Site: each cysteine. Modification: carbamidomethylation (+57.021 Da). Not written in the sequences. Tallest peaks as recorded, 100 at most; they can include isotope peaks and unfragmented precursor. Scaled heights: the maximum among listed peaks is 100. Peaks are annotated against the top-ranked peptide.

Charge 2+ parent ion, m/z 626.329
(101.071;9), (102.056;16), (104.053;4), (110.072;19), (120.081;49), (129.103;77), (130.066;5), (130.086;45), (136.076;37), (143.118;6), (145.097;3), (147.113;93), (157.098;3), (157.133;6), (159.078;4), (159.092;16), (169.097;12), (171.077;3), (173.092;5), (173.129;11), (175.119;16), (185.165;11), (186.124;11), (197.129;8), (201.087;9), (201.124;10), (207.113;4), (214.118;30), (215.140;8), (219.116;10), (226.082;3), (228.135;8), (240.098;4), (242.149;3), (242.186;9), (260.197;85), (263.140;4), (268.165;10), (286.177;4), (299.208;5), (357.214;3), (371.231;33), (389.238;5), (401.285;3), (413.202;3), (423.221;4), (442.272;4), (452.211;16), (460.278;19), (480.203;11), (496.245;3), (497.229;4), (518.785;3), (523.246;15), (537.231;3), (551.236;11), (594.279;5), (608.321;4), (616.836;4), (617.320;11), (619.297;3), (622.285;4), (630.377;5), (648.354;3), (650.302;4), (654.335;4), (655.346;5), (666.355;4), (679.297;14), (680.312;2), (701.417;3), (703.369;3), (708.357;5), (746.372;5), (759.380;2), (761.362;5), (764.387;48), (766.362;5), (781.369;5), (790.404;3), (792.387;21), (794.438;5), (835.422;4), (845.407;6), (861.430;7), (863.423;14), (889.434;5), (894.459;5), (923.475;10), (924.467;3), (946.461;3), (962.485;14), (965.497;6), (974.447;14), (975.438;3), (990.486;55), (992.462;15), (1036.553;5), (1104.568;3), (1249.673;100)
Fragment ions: 102.056 immonium E, 129.103 y1-18, 130.086 y1-17, 147.113 y1, 186.124 a3, 214.118 b3, 242.149 internal-AGI, 242.186 y2-18, 260.197 y2, 371.231 y3-18, 389.238 y3, 442.272 y4-18, 452.211 a5, 460.278 y4, 480.203 b5, 523.246 a6, 551.236 b6, 594.279 a7, 617.320 precursor-18^2, 622.285 b7, 630.377 y6, 679.297 b8, 701.417 y7, 764.387 a9, 792.387 b9, 835.422 a10, 845.407 b10-18, 863.423 b10, 974.447 b11-18, 992.462 b11
Sequences that fit:
1) GGVLEAAGIAEIK and an aluminium ion in place of three protons (+23.958 Da), position not fixed by the fragments	90%
Protein match: Acetyl-CoA carboxylase, putative (Tb08.10K10.720, Q57YR7)
Protein positions: 1968-1980
Taxon: Trypanosoma brucei
Measured neutral mass: 1250.643 Da

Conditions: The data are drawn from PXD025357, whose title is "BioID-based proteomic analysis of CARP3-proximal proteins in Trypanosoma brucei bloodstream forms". The sample material stems from Trypanosoma brucei. Conditions of this sample: material: cells; time: bloodstream form. The proteins had been digested by trypsin. The peptides were measured on Q Exactive. Processing: isotope clusters collapsed and converted to charge 1; other peaks left as measured.